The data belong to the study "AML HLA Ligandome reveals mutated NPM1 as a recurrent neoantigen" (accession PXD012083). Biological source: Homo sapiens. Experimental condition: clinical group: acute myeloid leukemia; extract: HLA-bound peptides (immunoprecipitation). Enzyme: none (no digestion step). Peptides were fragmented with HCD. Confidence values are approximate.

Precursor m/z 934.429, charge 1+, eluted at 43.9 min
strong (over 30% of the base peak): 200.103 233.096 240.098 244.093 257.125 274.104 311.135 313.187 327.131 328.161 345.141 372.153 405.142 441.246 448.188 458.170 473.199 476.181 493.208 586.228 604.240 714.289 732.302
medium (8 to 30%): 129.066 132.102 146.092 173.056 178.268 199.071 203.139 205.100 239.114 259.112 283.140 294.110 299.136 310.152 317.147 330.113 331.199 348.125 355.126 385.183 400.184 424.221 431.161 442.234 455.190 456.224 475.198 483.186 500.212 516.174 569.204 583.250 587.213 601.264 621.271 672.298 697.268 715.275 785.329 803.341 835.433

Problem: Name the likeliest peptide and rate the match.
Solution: MTDGAQQAL
Reliability: 0.99

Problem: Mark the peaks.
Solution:
257.125,GAQ internal
476.181,b5
604.240,b6
441.246,y4-H2O
244.093,DGA internal
345.141,TDGA internal
448.188,a5
313.187,y3-H2O
458.170,b5-H2O
372.153,DGAQ internal
328.161,AQQ internal
732.302,b7
586.228,b6-H2O
274.104,TDG internal
714.289,b7-H2O
405.142,b4
233.096,b2
203.139,y2
587.213,b6-NH3
132.102,y1
442.234,y4-NH3
331.199,y3
785.329,b8-H2O
348.125,b3
715.275,b7-NH3
803.341,b8
385.183,GAQQ internal
205.100,a2

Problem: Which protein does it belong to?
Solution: Replication factor C subunit 2 (RFC2, P35250), residues 146 to 154.

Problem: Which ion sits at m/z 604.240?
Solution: m/z 604.240 is due to b6, that is, the first 6 residues (MTDGAQ), charge 1+.

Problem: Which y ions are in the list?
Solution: y1, y2 and y3.